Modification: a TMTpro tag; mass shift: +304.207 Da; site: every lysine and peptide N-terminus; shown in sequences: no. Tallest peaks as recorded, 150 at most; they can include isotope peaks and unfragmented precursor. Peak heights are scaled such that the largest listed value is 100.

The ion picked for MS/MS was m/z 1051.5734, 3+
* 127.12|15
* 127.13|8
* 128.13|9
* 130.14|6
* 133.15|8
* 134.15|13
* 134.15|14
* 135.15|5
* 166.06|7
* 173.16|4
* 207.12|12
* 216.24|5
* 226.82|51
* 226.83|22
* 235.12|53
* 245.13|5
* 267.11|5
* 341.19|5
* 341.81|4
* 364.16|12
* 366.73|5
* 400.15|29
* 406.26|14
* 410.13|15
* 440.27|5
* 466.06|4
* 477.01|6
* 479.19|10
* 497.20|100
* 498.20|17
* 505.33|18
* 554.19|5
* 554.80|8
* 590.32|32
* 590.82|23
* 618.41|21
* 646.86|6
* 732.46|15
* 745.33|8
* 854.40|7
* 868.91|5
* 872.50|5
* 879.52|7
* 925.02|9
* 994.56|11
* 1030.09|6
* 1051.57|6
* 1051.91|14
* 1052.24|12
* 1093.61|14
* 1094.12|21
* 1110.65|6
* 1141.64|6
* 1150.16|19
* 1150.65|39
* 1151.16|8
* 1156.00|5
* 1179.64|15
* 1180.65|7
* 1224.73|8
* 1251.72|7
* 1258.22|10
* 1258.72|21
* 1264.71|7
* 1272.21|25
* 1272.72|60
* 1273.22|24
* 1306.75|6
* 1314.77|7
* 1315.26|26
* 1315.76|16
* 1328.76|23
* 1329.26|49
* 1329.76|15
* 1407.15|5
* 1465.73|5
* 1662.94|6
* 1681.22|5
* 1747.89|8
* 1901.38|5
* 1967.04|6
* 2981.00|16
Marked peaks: 497.20 is y4, 1272.72 is b21 2+ M+1, 1329.26 is b22 2+ M+1, 1150.65 is b19 2+ M+1, 400.15 is y3, 1272.21 is b21 2+, 1273.22 is b21 2+ M+2, 1328.76 is b22 2+, 1094.12 is b18 2+ M+1, 618.41 is b3, 1150.16 is b19 2+, 505.33 is b2, 498.20 is y4 M+1, 1179.64 is b8, 1329.76 is b22 2+ M+2, 127.12 is reporter ion, 732.46 is b4, 1051.91 is precursor 3+ M+1, 1093.61 is b18 2+, 406.26 is b1, 134.15 is reporter ion, 134.15 is reporter ion, 1052.24 is precursor 3+ M+2, 364.16 is internal-PHE, 994.56 is b6, 479.19 is y4-H2O, 128.13 is reporter ion, 133.15 is reporter ion, 127.13 is reporter ion, 1151.16 is b19 2+ M+2, 879.52 is b5, 1180.65 is b8 M+1, 854.40 is y7, 130.14 is reporter ion, 1051.57 is precursor 3+, 1141.64 is b19-NH3 2+, 135.15 is reporter ion
Rank 1: TVINFDNAIIAAGSRPIQLPFIPHED
Confidence in the match: 99%
Mods: only the fixed ones
Molecular formula: C138[13C]7H227N35[15N]2O41
Precursor error: -0.2 ppm
Explained intensity: 59%
Bond coverage: 12 of 25
Neutral mass: 3151.698 Da
Peptide ends: one end was not made by the enzyme
Order not fixed by the main ion series: N7-A8, I9-Q18, P20-F21, H24-D26

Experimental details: Protease for the digest: trypsin. For these measurements the instrument was Orbitrap Fusion Lumos.